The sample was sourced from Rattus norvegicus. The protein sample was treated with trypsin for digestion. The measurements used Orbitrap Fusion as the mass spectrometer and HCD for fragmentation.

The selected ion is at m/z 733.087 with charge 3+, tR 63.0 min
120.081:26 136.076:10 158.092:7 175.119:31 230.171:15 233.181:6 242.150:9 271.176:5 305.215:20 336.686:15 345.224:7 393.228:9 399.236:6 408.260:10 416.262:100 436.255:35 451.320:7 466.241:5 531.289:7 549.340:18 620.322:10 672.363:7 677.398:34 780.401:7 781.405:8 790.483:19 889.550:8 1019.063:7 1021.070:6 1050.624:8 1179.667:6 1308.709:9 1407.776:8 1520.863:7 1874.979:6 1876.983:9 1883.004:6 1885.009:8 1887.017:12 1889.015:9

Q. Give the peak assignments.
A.
m/z 175.119: y1 +R
m/z 345.224: y3 +GI
m/z 416.262: y4 +A
m/z 531.289: y5 +D
m/z 1050.624: y7 +SK(tmtpro)
m/z 1179.667: y8 +E
m/z 1308.709: y9 +E
m/z 1407.776: y10 +V
m/z 1520.863: y11 +L
m/z 436.255: b1 +(tmtpro)-M
m/z 549.340: b2 +L
m/z 677.398: b3 +Q
m/z 790.483: b4 +L
m/z 889.550: b5 +V
m/z 158.092: y1-NH3
m/z 271.176: y2-NH3
m/z 399.236: y4-NH3
m/z 408.260: a1
m/z 242.150: int LQ
m/z 305.215: whole tag

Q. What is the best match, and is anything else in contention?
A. (tmtpro)-MLQLVEESK(tmtpro)DAGIR - 99%

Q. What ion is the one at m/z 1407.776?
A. m/z 1407.776 is due to y10, that is, the last 10 residues (VEESKDAGIR), charge 1+.

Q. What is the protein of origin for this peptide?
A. Synaptosomal-associated protein 25 (Snap25, P60881), residues 32 to 45.

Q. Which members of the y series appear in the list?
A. y1, y3, y4, y5, y7, y8, y9, y10 and y11.

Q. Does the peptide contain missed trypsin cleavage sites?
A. Yes, 1; the enzyme did not cut after K9.